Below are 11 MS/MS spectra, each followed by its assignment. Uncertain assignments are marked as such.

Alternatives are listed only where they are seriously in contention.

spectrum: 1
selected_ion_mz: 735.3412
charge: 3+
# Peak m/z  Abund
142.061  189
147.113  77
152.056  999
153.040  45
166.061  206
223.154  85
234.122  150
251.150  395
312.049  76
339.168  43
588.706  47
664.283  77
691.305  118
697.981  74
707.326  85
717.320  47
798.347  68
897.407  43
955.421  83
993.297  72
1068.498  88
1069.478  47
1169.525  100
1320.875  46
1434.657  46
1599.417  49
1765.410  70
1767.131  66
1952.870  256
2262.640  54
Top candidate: IHGGFGNDVHTIYTDDNAEK via the M+1 peak
Match probability: 90%
Modifications: none
Intensity explained: 31%
Interpreted peaks:
147.113	y1
223.154	a2
251.150	b2
798.347	b8
897.407	b9
955.421	b18-H2O++
1068.498	y9
1169.525	y10
1952.870	y18

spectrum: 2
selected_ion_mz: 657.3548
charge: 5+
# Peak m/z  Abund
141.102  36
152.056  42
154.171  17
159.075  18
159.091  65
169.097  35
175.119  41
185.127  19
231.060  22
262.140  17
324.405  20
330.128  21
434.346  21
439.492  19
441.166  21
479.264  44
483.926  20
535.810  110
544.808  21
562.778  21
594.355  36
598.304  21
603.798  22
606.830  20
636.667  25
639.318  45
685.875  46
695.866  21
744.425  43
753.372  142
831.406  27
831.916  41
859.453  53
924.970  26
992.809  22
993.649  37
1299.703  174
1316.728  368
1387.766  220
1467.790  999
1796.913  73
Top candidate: DRIAPHLATLVEAVN(deam)DVPASVEPSAVALRDR
Match probability: 85%
Modifications: deamidation on N15
Intensity explained: 75%
Interpreted peaks:
141.102	int(AP-CO)
159.075	int(AS)
169.097	int(AP)
175.119	y1
185.127	int(IA)
231.060	int(N(deam)D)
330.128	int(VN(deam)D)
479.264	b9-H2O++
535.810	b10-H2O++
544.808	b10++
594.355	b11++
606.830	y11++
685.875	y13++
1299.703	y12
1316.728	b12
1387.766	b13
1467.790	y14
1796.913	y17

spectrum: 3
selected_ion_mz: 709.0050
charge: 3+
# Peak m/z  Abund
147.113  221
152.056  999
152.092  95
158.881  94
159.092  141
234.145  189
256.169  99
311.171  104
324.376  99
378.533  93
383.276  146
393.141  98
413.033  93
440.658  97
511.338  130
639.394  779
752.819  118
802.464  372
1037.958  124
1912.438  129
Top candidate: RILQQYPDQC(cam)SFYMFK via the M+1 peak
Match probability: 90%
Modifications: carbamidomethylation on C10
Intensity explained: 41%
Interpreted peaks:
147.113	y1
256.169	b4++
383.276	b3
511.338	b4
639.394	b5
802.464	b6

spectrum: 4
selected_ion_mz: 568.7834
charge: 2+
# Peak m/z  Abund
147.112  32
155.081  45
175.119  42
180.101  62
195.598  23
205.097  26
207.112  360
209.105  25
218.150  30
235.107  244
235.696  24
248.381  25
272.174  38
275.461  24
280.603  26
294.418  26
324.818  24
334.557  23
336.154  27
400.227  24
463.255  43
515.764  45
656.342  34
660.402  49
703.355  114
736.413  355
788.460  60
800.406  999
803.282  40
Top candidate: SFTPGVM(ox)QPR via the M+1 peak
Match probability: 95%
Modifications: oxidation on M7
Intensity explained: 67%
Interpreted peaks:
155.081	int(PG)
175.119	y1
207.112	a2
235.107	b2
272.174	y2
336.154	b3
400.227	y3
515.764	y9-H2O++
703.355	y6
800.406	y7

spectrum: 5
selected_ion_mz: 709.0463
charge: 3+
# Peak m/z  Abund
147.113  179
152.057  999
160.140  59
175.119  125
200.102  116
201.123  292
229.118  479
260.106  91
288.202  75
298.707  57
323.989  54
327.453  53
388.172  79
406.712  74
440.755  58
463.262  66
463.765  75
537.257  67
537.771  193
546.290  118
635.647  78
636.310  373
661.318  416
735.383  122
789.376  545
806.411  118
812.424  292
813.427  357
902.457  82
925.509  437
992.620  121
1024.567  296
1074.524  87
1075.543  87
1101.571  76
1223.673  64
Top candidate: VIRGEQEIVAQLQN(deam)EEIR
Match probability: 98%
Modifications: deamidation on N14
Intensity explained: 40%
Interpreted peaks:
175.119	y1
288.202	y2
406.712	b7++
463.262	b8++
463.765	b8++ isotope
546.290	y4
661.318	y5
789.376	y6
812.424	b7
902.457	y7
925.509	b8
1024.567	b9
1101.571	y9
1223.673	b11

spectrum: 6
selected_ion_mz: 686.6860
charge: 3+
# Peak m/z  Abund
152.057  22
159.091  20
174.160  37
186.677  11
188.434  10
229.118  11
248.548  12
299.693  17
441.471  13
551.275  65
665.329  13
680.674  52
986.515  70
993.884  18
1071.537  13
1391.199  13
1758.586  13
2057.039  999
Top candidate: RLTLEDLDDSWDRGIPR via the M+1 peak
Match probability: 90%
Modifications: none
Intensity explained: 89%
Interpreted peaks:
159.091	imm(W)
299.693	y5++
551.275	y9++
665.329	y11++
680.674	precursor-NH3+++
986.515	y8
1071.537	b9
2057.039	precursor

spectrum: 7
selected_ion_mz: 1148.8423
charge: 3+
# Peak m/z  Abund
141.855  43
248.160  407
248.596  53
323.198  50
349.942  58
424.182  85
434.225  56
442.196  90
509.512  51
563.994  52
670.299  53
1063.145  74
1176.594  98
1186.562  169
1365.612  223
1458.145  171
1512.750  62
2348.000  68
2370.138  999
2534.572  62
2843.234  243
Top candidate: EAGPSSADDDEPQTDIDFYVDRDMINIADTK via the M+1 peak
Match probability: 60%
Interpreted peaks:
248.160	y2
424.182	b5-H2O
434.225	y4
442.196	b5
670.299	int(PQTDID)
1176.594	y10
1458.145	y25++
2370.138	y20

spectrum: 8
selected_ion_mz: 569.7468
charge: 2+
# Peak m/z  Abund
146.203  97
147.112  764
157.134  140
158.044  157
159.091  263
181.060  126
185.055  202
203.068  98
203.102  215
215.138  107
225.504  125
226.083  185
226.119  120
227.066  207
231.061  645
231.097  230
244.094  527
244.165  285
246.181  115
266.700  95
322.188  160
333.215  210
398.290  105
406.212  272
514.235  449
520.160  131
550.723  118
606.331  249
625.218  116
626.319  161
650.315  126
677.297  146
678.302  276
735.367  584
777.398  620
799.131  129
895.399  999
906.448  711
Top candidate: DQC(cam)ESLC(cam)VK
Match probability: 99%
Modifications: carbamidomethylation on C3 and carbamidomethylation on C7
Intensity explained: 38%
Interpreted peaks:
147.112	y1
226.083	b2-H2O
227.066	b2-NH3
244.094	b2
246.181	y2
406.212	y3
606.331	y5
735.367	y6
895.399	y7

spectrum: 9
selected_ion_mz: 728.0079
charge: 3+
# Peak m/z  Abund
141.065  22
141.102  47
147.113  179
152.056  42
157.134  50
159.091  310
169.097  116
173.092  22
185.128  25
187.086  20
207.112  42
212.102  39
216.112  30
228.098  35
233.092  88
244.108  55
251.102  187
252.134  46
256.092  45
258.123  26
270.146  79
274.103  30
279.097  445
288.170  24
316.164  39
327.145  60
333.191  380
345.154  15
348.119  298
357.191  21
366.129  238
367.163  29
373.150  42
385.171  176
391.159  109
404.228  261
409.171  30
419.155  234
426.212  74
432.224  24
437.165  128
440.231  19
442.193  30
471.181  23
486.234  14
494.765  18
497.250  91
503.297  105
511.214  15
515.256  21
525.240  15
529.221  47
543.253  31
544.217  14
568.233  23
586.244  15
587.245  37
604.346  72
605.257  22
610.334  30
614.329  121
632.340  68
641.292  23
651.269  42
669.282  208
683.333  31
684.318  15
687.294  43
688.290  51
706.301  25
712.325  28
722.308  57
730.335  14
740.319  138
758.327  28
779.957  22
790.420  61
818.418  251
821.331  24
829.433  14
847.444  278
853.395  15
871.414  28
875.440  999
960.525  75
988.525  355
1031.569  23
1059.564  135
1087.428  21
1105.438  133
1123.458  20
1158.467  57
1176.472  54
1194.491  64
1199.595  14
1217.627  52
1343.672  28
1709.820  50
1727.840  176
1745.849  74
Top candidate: YDSAPATDGSGTALGWT(fo)VAWK
Match probability: 90%
Modifications: formylation on T17
Intensity explained: 74%
Interpreted peaks:
141.102	int(AP-CO)
147.113	y1
157.134	int(AL-CO)
159.091	imm(W)
169.097	int(AP)
173.092	int(AT)
185.128	int(AL)
216.112	int(GW-CO)
244.108	int(GW)
251.102	a2
252.134	int(PAT-H2O)
256.092	int(DSA-H2O)
258.123	int(AW)
270.146	int(PAT)
274.103	int(DSA)
279.097	b2
316.164	y2-NH3
333.191	y2
348.119	b3-H2O
357.191	int(LGW)
366.129	b3
373.150	int(GWT(fo))
385.171	int(PATD)
404.228	y3
409.171	a4
419.155	b4-H2O
437.165	b4
442.193	int(PATDG)
486.234	int(LGWT(fo))
494.765	y8++
503.297	y4
529.221	int(PATDGS)
587.245	b6-H2O
605.257	b6
614.329	y5-H2O
632.340	y5
688.290	b7-H2O
706.301	b7
818.418	y6
821.331	b8
875.440	y7
988.525	y8
1059.564	y9
1105.438	b12-H2O
1123.458	b12
1176.472	b13-H2O
1194.491	b13
1217.627	y11
1343.672	y13-H2O
1727.840	y17-H2O
1745.849	y17

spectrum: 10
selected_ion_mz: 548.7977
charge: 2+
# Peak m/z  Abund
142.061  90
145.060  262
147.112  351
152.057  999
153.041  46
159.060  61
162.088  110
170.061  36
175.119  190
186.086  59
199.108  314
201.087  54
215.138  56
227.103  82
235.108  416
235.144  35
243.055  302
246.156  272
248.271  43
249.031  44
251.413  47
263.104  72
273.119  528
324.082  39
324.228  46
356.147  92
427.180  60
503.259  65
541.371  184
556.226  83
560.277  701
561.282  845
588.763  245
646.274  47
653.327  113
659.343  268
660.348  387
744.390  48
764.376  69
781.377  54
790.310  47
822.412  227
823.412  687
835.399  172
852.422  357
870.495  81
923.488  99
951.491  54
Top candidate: PEEAEPLLAK
Match probability: 50%
Interpreted peaks:
147.112	y1
199.108	a2
227.103	b2
356.147	b3
427.180	b4
541.371	y5
556.226	b5
870.495	y8

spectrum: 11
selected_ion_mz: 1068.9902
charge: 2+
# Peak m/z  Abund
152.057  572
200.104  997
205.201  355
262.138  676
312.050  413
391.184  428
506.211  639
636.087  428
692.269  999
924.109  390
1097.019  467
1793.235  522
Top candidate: AQTEEFQQQLQIADDEKD via the M+1 peak
Match probability: 90%
Modifications: none
Intensity explained: 40%
Interpreted peaks:
200.104	b2
262.138	y2
391.184	y3
506.211	y4

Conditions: Sample from Caenorhabditis elegans. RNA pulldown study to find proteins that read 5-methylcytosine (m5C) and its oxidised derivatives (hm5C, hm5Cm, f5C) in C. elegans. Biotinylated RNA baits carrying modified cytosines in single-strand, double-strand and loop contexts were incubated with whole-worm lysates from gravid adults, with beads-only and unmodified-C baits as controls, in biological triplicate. The proteins were cleaved with trypsin. Acquisition was done on Q Exactive. Processing: isotope clusters collapsed and converted to charge 1; other peaks left as measured.